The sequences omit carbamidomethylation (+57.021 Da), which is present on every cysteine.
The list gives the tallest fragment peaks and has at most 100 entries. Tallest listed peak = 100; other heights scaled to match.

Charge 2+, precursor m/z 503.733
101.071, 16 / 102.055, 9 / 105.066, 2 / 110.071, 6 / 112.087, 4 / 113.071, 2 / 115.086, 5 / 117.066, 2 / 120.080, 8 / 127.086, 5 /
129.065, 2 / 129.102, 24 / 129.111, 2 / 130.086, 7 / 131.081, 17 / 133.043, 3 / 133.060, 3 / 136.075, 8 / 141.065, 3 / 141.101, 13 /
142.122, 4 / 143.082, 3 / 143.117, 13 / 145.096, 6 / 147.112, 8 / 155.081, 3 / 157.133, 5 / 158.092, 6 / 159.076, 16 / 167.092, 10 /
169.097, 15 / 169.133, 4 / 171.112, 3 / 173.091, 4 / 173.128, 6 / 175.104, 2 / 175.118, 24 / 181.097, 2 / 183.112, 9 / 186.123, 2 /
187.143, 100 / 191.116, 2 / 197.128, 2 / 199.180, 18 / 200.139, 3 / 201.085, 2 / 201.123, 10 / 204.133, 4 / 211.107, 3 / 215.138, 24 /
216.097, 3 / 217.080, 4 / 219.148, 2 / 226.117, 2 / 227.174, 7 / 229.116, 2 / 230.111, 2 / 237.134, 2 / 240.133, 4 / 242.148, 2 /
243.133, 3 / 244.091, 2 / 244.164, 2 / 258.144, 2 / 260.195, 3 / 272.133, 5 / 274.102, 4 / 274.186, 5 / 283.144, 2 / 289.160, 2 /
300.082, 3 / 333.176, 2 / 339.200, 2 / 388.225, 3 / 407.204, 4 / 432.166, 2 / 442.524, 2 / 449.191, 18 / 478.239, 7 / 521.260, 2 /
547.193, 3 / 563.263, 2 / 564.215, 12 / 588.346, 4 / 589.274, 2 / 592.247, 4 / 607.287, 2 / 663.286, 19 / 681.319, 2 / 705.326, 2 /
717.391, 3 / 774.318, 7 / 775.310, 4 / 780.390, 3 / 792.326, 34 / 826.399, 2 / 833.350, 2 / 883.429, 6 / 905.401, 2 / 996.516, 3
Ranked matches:
  TLEVDCNR	firm
Mods: only the fixed ones | Chemical formula: C39H67N13O16S | Share of listed intensity explained: 41% | Cleavages seen: 6 of 7 | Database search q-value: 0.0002 | Precursor neutral mass: 1005.451 Da | Order taken from the database: T1-L2
Ion assignments:
  175.118 y_1
  289.160 y_2
  449.191 y_3
  564.215 y_4
  663.286 y_5
  792.326 y_6
  215.138 b_2
  158.092 y_1-NH3
  272.133 y_2-NH3
  432.166 y_3-NH3
  547.193 y_4-NH3
  274.102 y_4-NH3 2+
  774.318 y_6-H2O
  197.128 b_2-H2O
  187.143 a_2
  102.055 E immonium
  112.087 R-NH3 immonium
  133.043 C(cam) immonium

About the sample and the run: Enzymatic digestion was performed using trypsin. Peptides were fragmented with HCD and the spectra were recorded on Q Exactive HF.